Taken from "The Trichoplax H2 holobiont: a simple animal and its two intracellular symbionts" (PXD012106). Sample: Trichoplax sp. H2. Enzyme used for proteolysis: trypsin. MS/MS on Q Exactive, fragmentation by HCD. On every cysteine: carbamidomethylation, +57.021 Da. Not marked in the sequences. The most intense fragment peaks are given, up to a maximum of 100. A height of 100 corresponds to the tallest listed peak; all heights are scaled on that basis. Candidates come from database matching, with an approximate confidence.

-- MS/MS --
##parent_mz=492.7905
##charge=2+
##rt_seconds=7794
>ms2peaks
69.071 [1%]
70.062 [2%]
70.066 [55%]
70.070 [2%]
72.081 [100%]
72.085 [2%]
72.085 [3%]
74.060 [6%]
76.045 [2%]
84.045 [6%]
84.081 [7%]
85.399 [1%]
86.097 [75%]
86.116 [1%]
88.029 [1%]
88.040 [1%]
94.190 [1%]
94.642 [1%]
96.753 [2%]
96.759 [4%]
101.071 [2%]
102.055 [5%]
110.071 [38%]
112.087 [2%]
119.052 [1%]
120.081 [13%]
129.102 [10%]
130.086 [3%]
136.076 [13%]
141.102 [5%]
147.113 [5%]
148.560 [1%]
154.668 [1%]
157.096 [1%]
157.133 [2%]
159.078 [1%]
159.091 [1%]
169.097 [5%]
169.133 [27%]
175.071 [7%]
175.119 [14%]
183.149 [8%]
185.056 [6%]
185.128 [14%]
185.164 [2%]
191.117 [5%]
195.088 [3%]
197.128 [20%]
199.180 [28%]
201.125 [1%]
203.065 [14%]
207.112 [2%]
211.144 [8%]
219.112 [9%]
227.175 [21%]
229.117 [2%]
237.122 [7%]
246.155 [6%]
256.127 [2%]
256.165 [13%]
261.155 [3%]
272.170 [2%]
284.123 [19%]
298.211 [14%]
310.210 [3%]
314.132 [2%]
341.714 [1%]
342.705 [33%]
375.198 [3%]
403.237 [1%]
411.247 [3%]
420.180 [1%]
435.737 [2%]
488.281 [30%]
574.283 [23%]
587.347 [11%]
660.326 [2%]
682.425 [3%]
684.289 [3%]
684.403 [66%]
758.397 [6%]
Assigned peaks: 70.066: imm(P) | 84.045: imm(E-H2O) | 84.081: imm(K-NH3) | 86.097: imm(L/I) | 102.055: imm(E) | 129.102: y1-H2O | 130.086: y1-NH3 | 147.113: y1 | 199.180: a2 | 227.175: b2 | 261.155: y2 | 298.211: b3 | 314.132: PSE internal | 574.283: y5 | 758.397: y7
Putative peptide: LLAIPSENK [probable, 95%]
Share of listed intensity explained: 32%; Precursor neutral mass: 983.566 Da
Another precursor seems to contribute: DSVPVLAER, charge 2, m/z 493.27; its peaks: 175.119: y1 | 203.065: b2 | 375.198: y3 | 488.281: y4 | 587.347: y5 | 684.403: y6